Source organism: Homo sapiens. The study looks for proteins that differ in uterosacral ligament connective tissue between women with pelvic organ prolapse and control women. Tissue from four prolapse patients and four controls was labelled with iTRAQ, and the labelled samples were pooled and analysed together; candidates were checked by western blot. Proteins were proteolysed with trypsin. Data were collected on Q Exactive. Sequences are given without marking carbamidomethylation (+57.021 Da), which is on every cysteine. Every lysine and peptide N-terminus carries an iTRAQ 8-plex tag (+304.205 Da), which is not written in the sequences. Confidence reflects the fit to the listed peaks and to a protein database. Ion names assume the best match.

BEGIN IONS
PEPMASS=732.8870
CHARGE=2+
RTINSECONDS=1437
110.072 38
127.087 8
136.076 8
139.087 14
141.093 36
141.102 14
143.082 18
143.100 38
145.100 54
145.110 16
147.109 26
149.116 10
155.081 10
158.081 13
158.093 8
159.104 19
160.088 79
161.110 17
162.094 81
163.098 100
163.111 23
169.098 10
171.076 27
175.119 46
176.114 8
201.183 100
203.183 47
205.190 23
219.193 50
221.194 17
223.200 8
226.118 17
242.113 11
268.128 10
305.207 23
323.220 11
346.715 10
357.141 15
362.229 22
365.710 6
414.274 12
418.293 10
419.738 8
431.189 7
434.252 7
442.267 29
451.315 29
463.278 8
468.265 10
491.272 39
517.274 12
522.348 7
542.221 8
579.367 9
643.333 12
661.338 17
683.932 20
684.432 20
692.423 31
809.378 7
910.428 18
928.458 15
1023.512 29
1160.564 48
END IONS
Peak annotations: immonium H at 110.072; immonium Y at 136.076; y(1)-NH3+ at 158.093; y(1)+ at 175.119; a(1)+ at 414.274; b(1)+ at 442.267; y(4)+ at 517.274; y(6)+ at 809.378; y(7)+ at 910.428; y(8)+ at 1023.512
Best match: HLTYENVER
P(correct): 90%
Mods: only the fixed ones; Monoisotopic mass: 1463.7675 Da; Explained intensity: 14%; Backbone bonds with an ion: 5 of 8; Observed mass: 1463.759 Da; Residues whose order the peaks leave open: Y4-E5, N6-E8